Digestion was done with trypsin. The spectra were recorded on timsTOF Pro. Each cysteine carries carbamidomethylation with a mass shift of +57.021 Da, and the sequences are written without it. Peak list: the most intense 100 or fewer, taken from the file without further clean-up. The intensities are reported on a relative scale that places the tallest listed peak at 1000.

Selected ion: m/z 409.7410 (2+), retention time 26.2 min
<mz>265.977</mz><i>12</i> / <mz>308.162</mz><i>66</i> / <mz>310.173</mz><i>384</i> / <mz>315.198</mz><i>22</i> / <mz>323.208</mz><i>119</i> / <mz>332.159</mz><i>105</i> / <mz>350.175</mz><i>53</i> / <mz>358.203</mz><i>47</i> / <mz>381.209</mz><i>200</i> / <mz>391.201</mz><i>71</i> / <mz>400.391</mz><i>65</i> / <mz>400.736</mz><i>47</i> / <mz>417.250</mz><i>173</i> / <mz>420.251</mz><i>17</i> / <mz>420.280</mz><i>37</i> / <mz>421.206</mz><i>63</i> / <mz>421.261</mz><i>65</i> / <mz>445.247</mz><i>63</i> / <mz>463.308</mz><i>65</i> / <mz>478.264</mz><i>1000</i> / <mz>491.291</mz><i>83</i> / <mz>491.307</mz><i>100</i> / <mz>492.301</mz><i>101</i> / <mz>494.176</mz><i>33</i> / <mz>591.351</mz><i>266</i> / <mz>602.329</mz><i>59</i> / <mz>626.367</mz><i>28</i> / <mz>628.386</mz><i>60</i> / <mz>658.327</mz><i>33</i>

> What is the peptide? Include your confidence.
QVLPAYK
Chance of being right: 0.98

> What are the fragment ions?
y2 310.17
y3 381.21
y4 478.26
y5 591.35
b3-H2O 323.21
b5-H2O 491.29
precursor-H2O²⁺ 400.74
int(PAY) 332.16
int(LPAY) 445.25

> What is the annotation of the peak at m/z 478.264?
Identity of m/z 478.264: y4 - the last 4 residues (PAYK), charge 1+.

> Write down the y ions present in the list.
y2, y3, y4 and y5.

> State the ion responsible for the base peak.
That's y4 at m/z 478.264, in other words the last 4 residues (PAYK), charge 1+.

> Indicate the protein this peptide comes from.
TonB-dependent receptor (BKM63_07250, A0A1J7BVF0), residues 811 to 817 (shared; other genes: 1).